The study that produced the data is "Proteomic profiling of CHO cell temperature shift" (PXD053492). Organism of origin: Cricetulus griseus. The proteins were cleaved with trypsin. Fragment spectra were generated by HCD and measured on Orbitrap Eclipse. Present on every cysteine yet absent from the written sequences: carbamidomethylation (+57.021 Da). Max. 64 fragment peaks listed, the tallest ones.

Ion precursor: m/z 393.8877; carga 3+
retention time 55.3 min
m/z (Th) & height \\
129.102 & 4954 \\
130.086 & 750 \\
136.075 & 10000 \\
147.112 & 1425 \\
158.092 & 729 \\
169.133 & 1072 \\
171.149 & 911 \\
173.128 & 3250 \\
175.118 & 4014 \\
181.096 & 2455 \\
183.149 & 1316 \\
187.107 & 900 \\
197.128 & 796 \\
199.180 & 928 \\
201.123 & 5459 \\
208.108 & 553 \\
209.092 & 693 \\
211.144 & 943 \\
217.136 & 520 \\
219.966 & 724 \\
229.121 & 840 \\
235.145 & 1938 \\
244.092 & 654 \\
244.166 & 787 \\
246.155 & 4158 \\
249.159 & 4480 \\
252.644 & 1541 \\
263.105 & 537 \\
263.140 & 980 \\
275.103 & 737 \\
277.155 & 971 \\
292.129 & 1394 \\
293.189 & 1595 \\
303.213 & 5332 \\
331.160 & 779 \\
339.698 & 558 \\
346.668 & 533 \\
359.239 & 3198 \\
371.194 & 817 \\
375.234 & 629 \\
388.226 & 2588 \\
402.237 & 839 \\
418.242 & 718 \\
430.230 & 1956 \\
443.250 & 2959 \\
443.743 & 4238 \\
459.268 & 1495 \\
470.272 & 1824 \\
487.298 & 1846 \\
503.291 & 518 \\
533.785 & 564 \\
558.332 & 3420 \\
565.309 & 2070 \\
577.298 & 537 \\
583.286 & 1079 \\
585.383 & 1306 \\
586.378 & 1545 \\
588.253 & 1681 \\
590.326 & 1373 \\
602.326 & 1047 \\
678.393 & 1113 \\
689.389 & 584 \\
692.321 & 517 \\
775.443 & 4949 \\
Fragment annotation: 175.118 is y1+ +R; 303.213 is y2+ +K; 418.242 is y3+ +D; 565.309 is y4+ +F; 678.393 is y5+ +L; 339.698 is y5++; 775.443 is y6+ +P; 388.226 is y6++; 533.785 is y8++ +YQ; 277.155 is b2+ +LY; 158.092 is y1-NH3+; 443.250 is y7-H2O++; 443.743 is y7-NH3++; 249.159 is a2+; 590.326 is precursor++; 136.075 is immonium Y
Possible identities:
  LYQPLFDKR - 0.99
Modifications: none | Elemental formula: C56H86N14O14 | Precursor mass error: -3.0 ppm | Share of listed intensity explained: 40% | Backbone bonds with an ion: 8 of 8 | Cleavage: one end was not made by the enzyme | Order not shown by the fragments: none